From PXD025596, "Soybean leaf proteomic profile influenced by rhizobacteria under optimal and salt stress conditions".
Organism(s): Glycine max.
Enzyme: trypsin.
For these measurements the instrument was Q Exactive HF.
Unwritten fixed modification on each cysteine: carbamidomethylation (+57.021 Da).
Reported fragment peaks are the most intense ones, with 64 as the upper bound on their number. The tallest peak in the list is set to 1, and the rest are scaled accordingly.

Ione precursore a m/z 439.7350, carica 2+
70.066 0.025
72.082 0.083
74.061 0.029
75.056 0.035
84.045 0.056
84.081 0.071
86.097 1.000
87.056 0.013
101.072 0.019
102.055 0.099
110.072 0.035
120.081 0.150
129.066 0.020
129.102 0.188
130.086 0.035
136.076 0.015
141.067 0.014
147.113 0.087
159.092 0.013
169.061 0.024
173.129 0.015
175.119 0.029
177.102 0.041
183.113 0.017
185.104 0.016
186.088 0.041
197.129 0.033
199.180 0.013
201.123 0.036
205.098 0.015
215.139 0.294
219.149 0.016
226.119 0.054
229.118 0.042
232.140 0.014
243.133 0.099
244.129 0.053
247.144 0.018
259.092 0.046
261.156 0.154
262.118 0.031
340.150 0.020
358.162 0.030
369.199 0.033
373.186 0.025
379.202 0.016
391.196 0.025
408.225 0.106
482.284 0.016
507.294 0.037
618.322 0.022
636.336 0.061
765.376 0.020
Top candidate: LEEVFNK
Reliability: high, 99%
Also possible: none
PTMs: none; Elemental formula: C40H63N9O13; Calculated mass: 877.4545 Da; Precursor mass error: +1.0 ppm; Bond coverage: 6 of 6; Stretches of unproven order: none
Labelled peaks: 72.082 immonium V | 84.045 immonium E-H2O | 84.081 immonium K-NH3 | 86.097 immonium L/I | 87.056 immonium N | 102.055 immonium E | 120.081 immonium F | 129.102 y1-H2O | 130.086 y1-NH3 | 147.113 y1 | 201.123 int. EV-CO | 215.139 a2 | 219.149 int. VF-CO | 229.118 int. EV | 243.133 b2 | 244.129 y2-NH3 | 247.144 int. VF | 259.092 int. EE | 261.156 y2 | 262.118 int. FN | 340.150 int. EEV-H2O | 358.162 int. EEV | 391.196 y3-NH3 | 408.225 y3 | 507.294 y4 | 636.336 y5 | 765.376 y6